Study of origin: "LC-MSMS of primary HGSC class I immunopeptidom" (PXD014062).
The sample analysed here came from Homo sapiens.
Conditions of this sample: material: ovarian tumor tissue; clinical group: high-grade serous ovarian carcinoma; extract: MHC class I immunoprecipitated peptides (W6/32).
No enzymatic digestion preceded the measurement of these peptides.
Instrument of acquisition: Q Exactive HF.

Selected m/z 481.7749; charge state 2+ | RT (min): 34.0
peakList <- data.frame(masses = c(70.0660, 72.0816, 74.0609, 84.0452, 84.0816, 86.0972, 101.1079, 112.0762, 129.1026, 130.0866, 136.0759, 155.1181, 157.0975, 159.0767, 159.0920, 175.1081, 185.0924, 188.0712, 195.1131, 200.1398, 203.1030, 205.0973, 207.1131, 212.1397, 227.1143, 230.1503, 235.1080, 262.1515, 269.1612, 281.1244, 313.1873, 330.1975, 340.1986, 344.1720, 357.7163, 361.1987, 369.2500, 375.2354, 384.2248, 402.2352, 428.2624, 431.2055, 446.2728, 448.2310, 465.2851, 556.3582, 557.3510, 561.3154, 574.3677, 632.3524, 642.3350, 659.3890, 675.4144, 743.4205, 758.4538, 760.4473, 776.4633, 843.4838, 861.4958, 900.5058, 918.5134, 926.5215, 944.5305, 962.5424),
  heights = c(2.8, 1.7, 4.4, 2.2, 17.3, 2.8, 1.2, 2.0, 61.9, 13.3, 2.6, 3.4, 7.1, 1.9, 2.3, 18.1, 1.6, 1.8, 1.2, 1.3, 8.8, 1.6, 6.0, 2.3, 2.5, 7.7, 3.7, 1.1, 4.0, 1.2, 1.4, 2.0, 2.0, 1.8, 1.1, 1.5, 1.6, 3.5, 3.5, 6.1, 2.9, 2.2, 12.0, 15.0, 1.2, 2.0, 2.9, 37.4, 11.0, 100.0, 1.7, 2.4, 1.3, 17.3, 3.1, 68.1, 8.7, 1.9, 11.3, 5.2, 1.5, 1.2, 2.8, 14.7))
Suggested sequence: TTKAISRW 99%
Formula: C43H71N13O12
Precursor mass error: +0.8 ppm
Share of listed intensity explained: 66%
Bond coverage: 7 of 7
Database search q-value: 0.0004
Neutral mass: 961.535 Da
Residues whose order the peaks leave open: none
Fragment annotation: 205.0973 (y1); 361.1987 (y2); 448.2310 (y3); 561.3154 (y4); 632.3524 (y5); 760.4473 (y6); 861.4958 (y7); 203.1030 (b2); 402.2352 (b4); 758.4538 (b7); 344.1720 (y2-NH3); 431.2055 (y3-NH3); 743.4205 (y6-NH3); 843.4838 (y7-H2O); 185.0924 (b2-H2O); 313.1873 (b3-H2O); 384.2248 (b4-H2O); 74.0609 (a1); 175.1081 (a2); 962.5424 (precursor); 200.1398 (KA internal); 212.1397 (TK-H2O internal); 230.1503 (TK internal); 428.2624 (AISR internal); 84.0816 (immonium K-NH3); 86.0972 (immonium L/I); 101.1079 (immonium K); 159.0920 (immonium W)